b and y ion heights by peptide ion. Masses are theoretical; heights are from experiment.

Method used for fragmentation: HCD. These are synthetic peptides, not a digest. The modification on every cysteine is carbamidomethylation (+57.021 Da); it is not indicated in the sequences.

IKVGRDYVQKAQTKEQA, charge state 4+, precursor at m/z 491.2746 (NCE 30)
218.114 ... 3.0 y_2,
242.186 ... 7.0 b_2,
341.255 ... 2.0 b_3,
420.247 ... 1.0 b_11^3+,
452.248 ... 4.0 y_8^2+,
475.251 ... 2.0 y_4,
496.616 ... 1.0 b_13^3+,
516.278 ... 1.0 y_9^2+,
530.301 ... 3.0 b_9^2+,
541.281 ... 13.0 y_14^3+,
565.812 ... 1.0 y_10^2+,
574.304 ... 100.0 y_15^3+,
576.299 ... 9.0 y_5,
582.328 ... 3.0 b_15^3+,
594.348 ... 2.0 b_10^2+,
617.002 ... 55.0 y_16^3+,
647.344 ... 1.0 y_11^2+,
704.357 ... 6.0 y_6,
775.394 ... 8.0 y_7,
903.489 ... 2.0 y_8

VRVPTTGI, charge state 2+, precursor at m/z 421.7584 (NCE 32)
132.102 ... 78.0 y_1,
189.123 ... 96.0 y_2,
226.653 ... 2.0 b_4^2+,
256.177 ... 37.0 b_2,
290.171 ... 15.0 y_3,
327.700 ... 1.0 b_6^2+,
355.245 ... 49.0 b_3,
356.211 ... 1.0 b_7^2+,
391.219 ... 1.0 y_4,
452.298 ... 3.0 b_4,
488.271 ... 7.0 y_5,
553.346 ... 50.0 b_5,
587.340 ... 4.0 y_6,
654.393 ... 50.0 b_6,
711.415 ... 100.0 b_7,
743.441 ... 6.0 y_7

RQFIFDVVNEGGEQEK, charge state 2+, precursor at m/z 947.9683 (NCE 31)
147.113 ... 21.0 y_1,
276.155 ... 18.0 y_2,
285.167 ... 4.0 b_2,
404.214 ... 16.0 y_3,
432.235 ... 7.0 b_3,
503.279 ... 5.0 b_8^2+,
533.257 ... 7.0 y_4,
545.319 ... 17.0 b_4,
590.278 ... 11.0 y_5,
624.822 ... 3.0 b_10^2+,
647.299 ... 33.0 y_6,
692.388 ... 15.0 b_5,
776.342 ... 11.0 y_7,
807.415 ... 100.0 b_6,
810.394 ... 3.0 b_14^2+,
890.385 ... 24.0 y_8,
906.483 ... 46.0 b_7,
989.453 ... 18.0 y_9,
1005.552 ... 55.0 b_8,
1088.522 ... 19.0 y_10,
1119.595 ... 26.0 b_9,
1203.549 ... 7.0 y_11,
1248.637 ... 32.0 b_10,
1305.659 ... 16.0 b_11,
1350.617 ... 7.0 y_12,
1362.680 ... 19.0 b_12,
1463.701 ... 25.0 y_13,
1491.723 ... 42.0 b_13,
1619.781 ... 15.0 b_14,
1748.824 ... 13.0 b_15

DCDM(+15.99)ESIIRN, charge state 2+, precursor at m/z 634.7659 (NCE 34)
133.061 ... 100.0 y_1,
276.065 ... 39.0 b_2,
289.162 ... 67.0 y_2,
391.092 ... 35.0 b_3,
402.246 ... 48.0 y_3,
439.724 ... 1.0 y_7^2+,
515.330 ... 25.0 y_4,
538.127 ... 9.0 b_4,
602.362 ... 55.0 y_5,
667.170 ... 3.0 b_5,
731.405 ... 35.0 y_6,
754.202 ... 2.0 b_6,
878.440 ... 11.0 y_7,
993.467 ... 18.0 y_8

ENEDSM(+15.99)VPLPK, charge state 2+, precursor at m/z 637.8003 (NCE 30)
147.113 ... 11.0 y_1,
244.093 ... 14.0 b_2,
244.166 ... 100.0 y_2,
357.250 ... 7.0 y_3,
373.135 ... 2.0 b_3,
394.223 ... 2.0 y_7^2+,
454.302 ... 73.0 y_4,
553.371 ... 19.0 y_5,
700.406 ... 12.0 y_6,
722.230 ... 2.0 b_6,
787.438 ... 28.0 y_7,
902.465 ... 35.0 y_8,
1031.508 ... 19.0 y_9